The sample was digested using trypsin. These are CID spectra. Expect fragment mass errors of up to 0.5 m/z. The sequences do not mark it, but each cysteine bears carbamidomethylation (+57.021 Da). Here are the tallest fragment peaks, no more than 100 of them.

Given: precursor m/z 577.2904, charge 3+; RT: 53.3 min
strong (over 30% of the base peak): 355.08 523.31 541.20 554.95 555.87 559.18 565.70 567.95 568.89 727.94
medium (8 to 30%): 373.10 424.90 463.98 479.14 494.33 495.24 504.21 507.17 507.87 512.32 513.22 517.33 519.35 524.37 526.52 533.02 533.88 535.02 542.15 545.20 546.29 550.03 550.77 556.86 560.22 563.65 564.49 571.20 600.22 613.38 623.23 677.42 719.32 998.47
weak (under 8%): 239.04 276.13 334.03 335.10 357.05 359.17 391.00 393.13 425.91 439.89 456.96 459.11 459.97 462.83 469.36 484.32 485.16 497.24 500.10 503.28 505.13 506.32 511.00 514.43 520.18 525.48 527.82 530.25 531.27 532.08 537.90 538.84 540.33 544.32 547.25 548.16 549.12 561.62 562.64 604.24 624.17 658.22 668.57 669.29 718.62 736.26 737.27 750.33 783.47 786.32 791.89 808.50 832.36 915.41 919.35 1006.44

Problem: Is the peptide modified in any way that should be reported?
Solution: Yes, modified as follows: oxidation on M1.

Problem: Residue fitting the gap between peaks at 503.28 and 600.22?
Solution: Subtraction gives 96.94, which matches the residue mass of proline (P) (97.05).

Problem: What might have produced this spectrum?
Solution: M[Oxidation]QTQVLFEHPLNEK
Certainty: 99%

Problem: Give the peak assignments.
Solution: y4 (503.28), y5 (600.22), y6 (737.27), y8++ (507.17), y9++ (563.65), y10++ (613.38), y11++ (677.42), b5 (604.24), b9++ (565.70), y3-NH3 (373.10), y9-H2O++ (554.95), y12++ or b12++ (727.94)